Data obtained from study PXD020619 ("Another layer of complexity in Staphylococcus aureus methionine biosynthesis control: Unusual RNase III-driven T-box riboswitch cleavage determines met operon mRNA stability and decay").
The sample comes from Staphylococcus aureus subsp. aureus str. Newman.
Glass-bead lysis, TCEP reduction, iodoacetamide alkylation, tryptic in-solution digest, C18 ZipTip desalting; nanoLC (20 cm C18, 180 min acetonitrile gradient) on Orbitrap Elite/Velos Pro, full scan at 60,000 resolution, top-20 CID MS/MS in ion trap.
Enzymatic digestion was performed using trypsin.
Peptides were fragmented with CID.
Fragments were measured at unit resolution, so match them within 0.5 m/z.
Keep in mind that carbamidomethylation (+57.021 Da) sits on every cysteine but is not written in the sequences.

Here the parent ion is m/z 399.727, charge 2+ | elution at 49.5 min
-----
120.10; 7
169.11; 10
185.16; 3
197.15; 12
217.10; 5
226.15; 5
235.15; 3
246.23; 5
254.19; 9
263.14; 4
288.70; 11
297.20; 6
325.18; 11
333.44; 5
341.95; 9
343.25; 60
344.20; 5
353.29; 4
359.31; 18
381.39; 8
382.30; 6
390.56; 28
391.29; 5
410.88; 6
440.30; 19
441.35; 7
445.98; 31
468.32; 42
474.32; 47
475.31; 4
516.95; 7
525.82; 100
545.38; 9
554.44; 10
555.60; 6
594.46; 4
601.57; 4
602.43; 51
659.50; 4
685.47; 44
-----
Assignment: (+26)-LGGADIAR
How sure: 45%
Alternative assignments: none of these (55%)
Peak labels:
- y6, 602.43
- y4, 474.32
- parent-18^2+, 390.56
- b5, 440.30
- y3, 359.31
- b2, 197.15
- b4, 325.18
- a2, 169.11
- b3, 254.19
- y5, 545.38
- b5 M+1, 441.35
- a4, 297.20
- y2, 246.23
- a3, 226.15
- y7, 659.50
- y4 M+1, 475.31